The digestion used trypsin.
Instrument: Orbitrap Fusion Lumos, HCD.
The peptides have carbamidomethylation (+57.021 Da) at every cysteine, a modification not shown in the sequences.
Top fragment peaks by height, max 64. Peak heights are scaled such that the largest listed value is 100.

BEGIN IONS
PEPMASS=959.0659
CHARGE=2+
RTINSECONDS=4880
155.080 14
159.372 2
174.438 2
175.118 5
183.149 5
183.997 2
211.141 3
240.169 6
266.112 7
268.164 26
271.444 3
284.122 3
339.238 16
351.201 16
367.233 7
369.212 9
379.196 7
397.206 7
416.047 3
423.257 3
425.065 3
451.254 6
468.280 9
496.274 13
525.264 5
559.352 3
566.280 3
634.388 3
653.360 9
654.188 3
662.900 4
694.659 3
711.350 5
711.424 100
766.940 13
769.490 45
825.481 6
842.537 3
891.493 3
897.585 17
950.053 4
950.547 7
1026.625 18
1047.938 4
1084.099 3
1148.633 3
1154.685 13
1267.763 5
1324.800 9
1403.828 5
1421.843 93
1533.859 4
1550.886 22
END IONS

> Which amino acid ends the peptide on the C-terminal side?
Residue: arginine (R).

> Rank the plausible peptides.
GPLVEPGLQEKPLSIALR
Certainty: confident
Competing matches: none close

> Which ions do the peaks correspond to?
{"y1": 175.118, "y5": 559.352, "y7": 769.490, "y8": 897.585, "y9": 1026.625, "y10": 1154.685, "y11": 1267.763, "y11(2+)": 634.388, "y12": 1324.800, "y12(2+)": 662.900, "y13": 1421.843, "y13(2+)": 711.424, "y14": 1550.886, "y15(2+)": 825.481, "b2": 155.080, "b3": 268.164, "b4": 367.233, "b5": 496.274, "b9": 891.493, "b11": 1148.633, "y13-18": 1403.828, "y14-17": 1533.859, "y14-18(2+)": 766.940, "a3": 240.169, "a4": 339.238, "a5": 468.280, "prec-18(2+)": 950.053, "prec-17(2+)": 950.547, "internal-PL-28": 183.149, "internal-PL": 211.141, "internal-EPG-18": 266.112, "internal-EPG": 284.122, "internal-EPGL": 397.206, "internal-PGLQE": 525.264, "internal-PGLQEK": 653.360}

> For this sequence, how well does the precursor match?
The m/z should be 959.0620 in theory, so the error is +4.0 ppm.